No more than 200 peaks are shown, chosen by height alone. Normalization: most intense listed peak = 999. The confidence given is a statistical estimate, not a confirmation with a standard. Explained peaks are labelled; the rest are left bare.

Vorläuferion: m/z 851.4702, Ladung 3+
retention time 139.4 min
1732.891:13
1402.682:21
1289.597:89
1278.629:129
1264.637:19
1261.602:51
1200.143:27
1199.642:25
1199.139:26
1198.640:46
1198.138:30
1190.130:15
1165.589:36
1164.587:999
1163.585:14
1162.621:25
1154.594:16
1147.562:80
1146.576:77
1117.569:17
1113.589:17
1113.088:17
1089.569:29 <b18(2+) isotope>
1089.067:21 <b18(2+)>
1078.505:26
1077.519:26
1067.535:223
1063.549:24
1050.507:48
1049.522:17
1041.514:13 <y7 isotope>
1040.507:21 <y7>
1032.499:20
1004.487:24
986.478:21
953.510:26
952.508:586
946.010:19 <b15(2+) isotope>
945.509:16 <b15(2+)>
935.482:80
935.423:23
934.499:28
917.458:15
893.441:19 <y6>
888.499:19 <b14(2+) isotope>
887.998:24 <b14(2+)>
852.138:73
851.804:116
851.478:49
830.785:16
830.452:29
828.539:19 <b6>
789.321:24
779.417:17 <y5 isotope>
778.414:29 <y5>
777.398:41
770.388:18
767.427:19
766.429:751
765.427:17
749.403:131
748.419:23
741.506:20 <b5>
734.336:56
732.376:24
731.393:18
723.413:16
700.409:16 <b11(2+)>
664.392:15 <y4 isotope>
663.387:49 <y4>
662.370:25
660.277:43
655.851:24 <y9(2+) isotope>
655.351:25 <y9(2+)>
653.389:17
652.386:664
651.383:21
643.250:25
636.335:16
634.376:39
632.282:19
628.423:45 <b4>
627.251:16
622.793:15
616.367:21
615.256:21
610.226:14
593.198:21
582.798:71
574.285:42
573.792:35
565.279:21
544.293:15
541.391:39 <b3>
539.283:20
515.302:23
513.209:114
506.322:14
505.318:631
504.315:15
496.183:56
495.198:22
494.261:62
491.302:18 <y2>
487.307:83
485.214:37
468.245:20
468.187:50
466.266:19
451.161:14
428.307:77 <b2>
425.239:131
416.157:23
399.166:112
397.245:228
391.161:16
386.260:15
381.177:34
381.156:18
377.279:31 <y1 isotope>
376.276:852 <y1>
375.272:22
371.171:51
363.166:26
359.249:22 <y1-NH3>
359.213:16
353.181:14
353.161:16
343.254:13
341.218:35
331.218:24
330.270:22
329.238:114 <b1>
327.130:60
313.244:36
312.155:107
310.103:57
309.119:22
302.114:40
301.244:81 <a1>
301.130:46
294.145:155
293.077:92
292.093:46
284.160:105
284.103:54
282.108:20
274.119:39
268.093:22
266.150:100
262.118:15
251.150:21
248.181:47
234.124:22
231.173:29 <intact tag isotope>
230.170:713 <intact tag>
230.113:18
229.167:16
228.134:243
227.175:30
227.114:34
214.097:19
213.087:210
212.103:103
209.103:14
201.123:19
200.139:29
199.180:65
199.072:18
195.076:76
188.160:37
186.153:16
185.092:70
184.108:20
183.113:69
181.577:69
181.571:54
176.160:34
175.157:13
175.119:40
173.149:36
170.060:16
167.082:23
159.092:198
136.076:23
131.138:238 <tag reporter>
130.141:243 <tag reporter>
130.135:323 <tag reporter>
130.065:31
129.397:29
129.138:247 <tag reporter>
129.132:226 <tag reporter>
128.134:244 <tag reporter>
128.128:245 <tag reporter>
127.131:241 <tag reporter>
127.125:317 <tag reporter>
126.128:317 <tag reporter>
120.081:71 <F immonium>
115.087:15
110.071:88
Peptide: (+229.16)-VVLSLSTQADRLFDDATDK(+229.16)
How sure: good, 90%
Lower-ranked matches: none close
Modifications: a TMT 6/10/11-plex tag on the N-terminus and a TMT 6/10/11-plex tag on K19 | Calculated monoisotopic mass: 2551.3899 Da | Mass error: -0.5 ppm | Share of listed intensity explained: 33% | Bond coverage: 14 of 18 | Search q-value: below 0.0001 | Taxon: Mus musculus | Precursor neutral mass: 2551.389 Da | Residues the ladder does not order: T7-D10, A16-T17

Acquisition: The sample was obtained from Mus musculus. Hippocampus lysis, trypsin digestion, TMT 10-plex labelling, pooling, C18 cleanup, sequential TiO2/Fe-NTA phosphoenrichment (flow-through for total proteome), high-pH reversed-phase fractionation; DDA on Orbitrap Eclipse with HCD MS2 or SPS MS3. The sample was digested using trypsin. Instrument = Orbitrap Eclipse; fragmentation = HCD.